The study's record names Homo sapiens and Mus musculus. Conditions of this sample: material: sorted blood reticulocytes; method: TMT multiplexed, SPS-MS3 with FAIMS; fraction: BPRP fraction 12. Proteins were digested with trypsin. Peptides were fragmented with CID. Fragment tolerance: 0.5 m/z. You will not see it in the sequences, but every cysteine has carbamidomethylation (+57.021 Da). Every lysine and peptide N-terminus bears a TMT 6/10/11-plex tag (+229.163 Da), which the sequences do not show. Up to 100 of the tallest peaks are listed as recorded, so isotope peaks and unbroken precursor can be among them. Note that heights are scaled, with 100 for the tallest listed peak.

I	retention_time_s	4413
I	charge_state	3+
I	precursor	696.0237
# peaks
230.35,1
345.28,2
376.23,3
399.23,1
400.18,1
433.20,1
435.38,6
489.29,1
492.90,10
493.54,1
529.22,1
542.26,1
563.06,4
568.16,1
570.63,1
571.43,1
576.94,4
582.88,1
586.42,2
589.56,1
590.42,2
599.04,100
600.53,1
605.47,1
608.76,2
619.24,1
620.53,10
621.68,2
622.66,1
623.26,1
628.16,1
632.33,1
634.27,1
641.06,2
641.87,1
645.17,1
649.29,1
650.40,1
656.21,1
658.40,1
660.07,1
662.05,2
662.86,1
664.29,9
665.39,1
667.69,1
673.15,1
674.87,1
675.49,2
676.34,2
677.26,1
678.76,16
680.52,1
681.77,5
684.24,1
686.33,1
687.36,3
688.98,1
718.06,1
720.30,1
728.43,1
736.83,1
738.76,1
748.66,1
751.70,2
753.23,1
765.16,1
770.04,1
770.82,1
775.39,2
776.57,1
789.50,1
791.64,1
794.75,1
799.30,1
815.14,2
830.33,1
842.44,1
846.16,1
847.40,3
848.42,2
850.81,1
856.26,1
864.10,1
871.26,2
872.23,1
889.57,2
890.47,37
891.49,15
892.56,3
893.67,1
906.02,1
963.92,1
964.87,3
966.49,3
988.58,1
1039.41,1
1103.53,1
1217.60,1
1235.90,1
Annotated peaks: 376.23 is y1, 492.90 is y6++, 599.04 is y8++, 620.53 is b9++, 676.34 is b4, 677.26 is b4 M+1, 687.36 is y4, 815.14 is y12++, 890.47 is b6, 891.49 is b6 M+1, 966.49 is y6-H2O
Candidate peptides:
1) DLAFVDPDDCTPLK + a sodium ion in place of a proton (+21.982 Da) (site open) (prob. 90%)
Measured neutral mass: 2085.049 Da